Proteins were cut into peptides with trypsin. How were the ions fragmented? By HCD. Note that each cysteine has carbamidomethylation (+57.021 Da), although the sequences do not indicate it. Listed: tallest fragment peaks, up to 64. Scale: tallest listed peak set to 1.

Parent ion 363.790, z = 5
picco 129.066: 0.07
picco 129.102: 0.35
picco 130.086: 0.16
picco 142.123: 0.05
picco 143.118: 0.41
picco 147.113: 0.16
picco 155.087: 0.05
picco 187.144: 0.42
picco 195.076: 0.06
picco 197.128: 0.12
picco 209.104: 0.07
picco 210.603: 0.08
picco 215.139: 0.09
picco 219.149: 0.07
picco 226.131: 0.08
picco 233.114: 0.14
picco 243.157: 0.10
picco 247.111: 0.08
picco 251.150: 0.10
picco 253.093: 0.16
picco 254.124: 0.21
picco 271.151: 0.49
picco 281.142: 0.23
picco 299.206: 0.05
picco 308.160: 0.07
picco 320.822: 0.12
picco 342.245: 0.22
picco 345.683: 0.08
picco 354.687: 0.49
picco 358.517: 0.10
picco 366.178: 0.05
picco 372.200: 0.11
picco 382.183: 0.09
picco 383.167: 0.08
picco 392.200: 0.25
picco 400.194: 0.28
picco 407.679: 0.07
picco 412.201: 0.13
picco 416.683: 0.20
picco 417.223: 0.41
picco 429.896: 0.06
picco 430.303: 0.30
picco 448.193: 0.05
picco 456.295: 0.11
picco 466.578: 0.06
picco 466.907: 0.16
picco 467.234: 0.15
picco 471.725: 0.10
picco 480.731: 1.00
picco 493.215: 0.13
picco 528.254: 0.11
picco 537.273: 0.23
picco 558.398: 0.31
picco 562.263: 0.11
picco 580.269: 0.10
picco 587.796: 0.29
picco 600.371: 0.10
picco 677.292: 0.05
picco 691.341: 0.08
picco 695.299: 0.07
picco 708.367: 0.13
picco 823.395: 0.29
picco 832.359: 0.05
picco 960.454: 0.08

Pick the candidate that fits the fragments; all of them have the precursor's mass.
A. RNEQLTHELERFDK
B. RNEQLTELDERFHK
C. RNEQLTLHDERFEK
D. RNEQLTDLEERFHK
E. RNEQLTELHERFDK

The peptide is RNEQLTLHDERFEK (C). b and y ions with a match: 10 for A, 10 for B, 16 for C, 10 for D and 10 for E.

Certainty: confident
Peak assignments: 147.11 (y1+), 708.37 (y5+), 354.69 (y5++), 823.40 (y6+), 412.20 (y6++), 960.45 (y7+), 480.73 (y7++), 320.82 (y7+++), 537.27 (y8++), 358.52 (y8+++), 587.80 (y9++), 392.20 (y9+++), 429.90 (y10+++), 271.15 (b2+), 400.19 (b3+), 528.25 (b4+), 129.10 (y1-H2O+), 130.09 (y1-NH3+), 691.34 (y5-NH3+), 345.68 (y5-H2O++), 471.73 (y7-H2O++), 254.12 (b2-NH3+), 382.18 (b3-H2O+), 383.17 (b3-NH3+), 243.16 (a2+), 372.20 (a3+), 187.14 (int(LT-CO)), 197.13 (int(LT-H2O)), 215.14 (int(LT)), 251.15 (int(LH)), 253.09 (int(HD)), 366.18 (int(LHD)), 562.26 (int(ERFE))